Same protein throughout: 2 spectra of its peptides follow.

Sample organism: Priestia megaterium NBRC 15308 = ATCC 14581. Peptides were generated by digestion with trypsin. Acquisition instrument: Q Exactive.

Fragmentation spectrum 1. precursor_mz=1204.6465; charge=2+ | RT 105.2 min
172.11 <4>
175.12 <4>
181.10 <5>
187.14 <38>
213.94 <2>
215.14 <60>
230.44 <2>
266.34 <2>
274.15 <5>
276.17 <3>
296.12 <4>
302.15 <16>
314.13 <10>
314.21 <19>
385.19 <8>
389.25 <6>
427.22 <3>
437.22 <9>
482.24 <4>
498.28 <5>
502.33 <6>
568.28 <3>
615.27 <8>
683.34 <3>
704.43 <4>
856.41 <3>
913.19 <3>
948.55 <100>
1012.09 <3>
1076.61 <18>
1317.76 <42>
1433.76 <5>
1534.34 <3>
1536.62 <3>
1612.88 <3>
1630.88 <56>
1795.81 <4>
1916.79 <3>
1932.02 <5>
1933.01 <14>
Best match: TLVYPGFPTDLQQPFTTLLTR
Certainty: 99%
Fragment assignments: y1 (175.12); a2 (187.14); b2 (215.14); y2 (276.17); int(PTD-H2O) (296.12); int(PGF) (302.15); int(PTD) (314.13); b3 (314.21); y3 (389.25); int(PTDL) (427.22); y4 (502.33); int(PGFPTD) (615.27); int(PTDLQQ) (683.34); y6 (704.43); y8 (948.55); y9 (1076.61); y11 (1317.76); y14-H2O (1612.88); y14 (1630.88); y17 (1932.02)

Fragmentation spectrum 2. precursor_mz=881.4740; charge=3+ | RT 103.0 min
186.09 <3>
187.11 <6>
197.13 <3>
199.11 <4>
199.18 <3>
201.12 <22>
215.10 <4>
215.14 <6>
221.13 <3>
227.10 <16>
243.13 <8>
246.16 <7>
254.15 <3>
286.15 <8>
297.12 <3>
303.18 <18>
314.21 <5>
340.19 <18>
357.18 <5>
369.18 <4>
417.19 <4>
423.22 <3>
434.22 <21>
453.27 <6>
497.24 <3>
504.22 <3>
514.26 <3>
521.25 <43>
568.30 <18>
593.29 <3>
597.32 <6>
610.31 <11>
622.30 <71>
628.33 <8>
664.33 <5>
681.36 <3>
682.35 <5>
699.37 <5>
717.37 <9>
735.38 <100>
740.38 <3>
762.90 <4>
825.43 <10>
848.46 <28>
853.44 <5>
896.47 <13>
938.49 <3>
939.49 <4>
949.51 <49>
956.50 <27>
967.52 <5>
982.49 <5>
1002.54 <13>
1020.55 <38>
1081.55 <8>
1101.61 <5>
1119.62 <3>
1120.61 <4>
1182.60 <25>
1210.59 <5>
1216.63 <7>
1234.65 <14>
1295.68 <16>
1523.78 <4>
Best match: TVIENAAKEPEIIDVATLLTSMGAR
Certainty: 99%
Fragment assignments: int(NA) (186.09); int(DV-CO) (187.11); int(TL-H2O) (197.13); int(EP-CO) (199.11); b2 (201.12); int(DV) (215.10); int(TL) (215.14); int(EP) (227.10); int(IE) (243.13); y2 (246.16); y3-NH3 (286.15); y3 (303.18); b3 (314.21); int(PEI) (340.19); int(IEN) (357.18); y4-NH3 (417.19); y4 (434.22); int(PEII) (453.27); y5-NH3 (504.22); y5 (521.25); int(PEIID) (568.30); b6-H2O (610.31); y6 (622.30); b6 (628.33); b7-H2O (681.36); b7-NH3 (682.35); b7 (699.37); y7-H2O (717.37); y7 (735.38); y8 (848.46); b9-H2O (938.49); b9-NH3 (939.49); y9 (949.51); b9 (956.50); y10-H2O (1002.54); y10 (1020.55); y11-H2O (1101.61); y11 (1119.62); b11 (1182.60); y12-H2O (1216.63); y12 (1234.65); b12 (1295.68)

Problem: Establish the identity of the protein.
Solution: UDP-N-acetylglucosamine 1-carboxyvinyltransferase (murA, A0A0B6AHJ7).

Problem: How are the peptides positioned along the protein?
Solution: TVIENAAKEPEIIDVATLLTSMGAR (180-204), TLVYPGFPTDLQQPFTTLLTR (295-315).

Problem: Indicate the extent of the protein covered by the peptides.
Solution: 46 of 428 residues covered (11%).